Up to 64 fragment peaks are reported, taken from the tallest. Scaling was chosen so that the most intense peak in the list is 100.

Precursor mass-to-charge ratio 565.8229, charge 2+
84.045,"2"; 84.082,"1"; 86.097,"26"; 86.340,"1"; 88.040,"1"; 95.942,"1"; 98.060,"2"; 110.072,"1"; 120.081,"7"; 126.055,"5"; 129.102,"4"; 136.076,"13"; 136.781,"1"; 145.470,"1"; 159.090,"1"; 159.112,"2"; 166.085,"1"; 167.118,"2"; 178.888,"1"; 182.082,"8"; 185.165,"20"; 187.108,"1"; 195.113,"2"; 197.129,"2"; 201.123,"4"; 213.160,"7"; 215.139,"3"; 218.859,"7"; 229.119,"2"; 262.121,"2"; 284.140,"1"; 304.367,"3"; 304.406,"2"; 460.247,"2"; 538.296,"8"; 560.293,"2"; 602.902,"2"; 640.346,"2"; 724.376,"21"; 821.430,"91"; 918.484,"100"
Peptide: LVPPWTRVY
Posterior probability: 0.99
Mods: none
Monoisotopic mass: 1129.6284 Da
Explained intensity: 83%
Bond coverage: 5 of 8
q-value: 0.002
Source protein: Elongator complex protein 3 (ELP3, Q9H9T3)
Location: 355-363
Neutral mass: 1129.631 Da
Order not fixed by the main ion series: L1-V2, T6-V8
Marked peaks: 182.082 y1; 538.296 y4; 724.376 y5; 821.430 y6; 918.484 y7; 213.160 b2; 185.165 a2; 167.118 internal PP-28; 195.113 internal PP; 197.129 internal VP; 284.140 internal PW; 86.097 L/I immonium; 136.076 Y immonium; 159.090 W immonium

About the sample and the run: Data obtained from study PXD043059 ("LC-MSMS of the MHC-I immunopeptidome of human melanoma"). The origin of the sample is Homo sapiens. The sample: extract: MHC class I immunoprecipitated peptides. Take into account that no protease digestion was applied to these peptides. Mass spectrometer used: orbitrap.